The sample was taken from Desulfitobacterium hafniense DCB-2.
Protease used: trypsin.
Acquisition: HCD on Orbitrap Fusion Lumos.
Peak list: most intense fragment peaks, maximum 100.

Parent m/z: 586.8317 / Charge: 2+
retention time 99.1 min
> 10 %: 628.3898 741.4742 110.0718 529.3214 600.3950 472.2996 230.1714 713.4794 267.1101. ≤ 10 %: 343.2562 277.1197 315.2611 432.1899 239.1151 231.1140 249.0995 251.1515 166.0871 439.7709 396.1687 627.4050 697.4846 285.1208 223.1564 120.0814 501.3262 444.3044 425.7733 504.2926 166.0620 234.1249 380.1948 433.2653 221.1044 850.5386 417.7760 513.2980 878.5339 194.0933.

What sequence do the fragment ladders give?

The precursor appears at m/z 586.8317 with charge 2+; its neutral mass is 1171.649 Da.

Here is the b series, read from the N-terminus and starting from a proton (1.007):
b1 343.2562: +342.2489 = L/I with the terminal +229.16
b2 472.2996: +129.0434 = E
b3 529.3214: +57.0218 = G
b4 628.3898: +99.0684 = V
b5 741.4742: +113.0844 = L/I
b6 878.5339: +137.0597 = H
Mass difference, last b ion to MH+ minus H2O: 276.11 = possibly E + F (order not shown)

These steps get as far as [TMT6plex]-LEGVLH<276.11>, leaving the gaps open. Each L may be isoleucine.

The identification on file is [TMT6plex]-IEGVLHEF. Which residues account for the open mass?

The gap of 276.11 is EF, calculated 276.111.
Whole peptide: calculated 1171.644 Da, measured 1171.649.

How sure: 99%
Matched peaks: 628.3898 (b4); 741.4742 (b5); 110.0718 (H immonium); 529.3214 (b3); 600.3950 (a4); 472.2996 (b2); 230.1714 (intact tag); 713.4794 (a5); 267.1101 (internal HE); 343.2562 (b1); 277.1197 (y2-H2O); 315.2611 (a1); 432.1899 (y3); 239.1151 (internal HE-CO); 249.0995 (internal HE-H2O); 251.1515 (internal LH); 166.0871 (y1); 439.7709 (b6 2+); 223.1564 (internal LH-CO); 120.0814 (F immonium); 501.3262 (a3); 444.3044 (a2); 504.2926 (b7 2+); 380.1948 (internal LHE); 850.5386 (a6); 878.5339 (b6)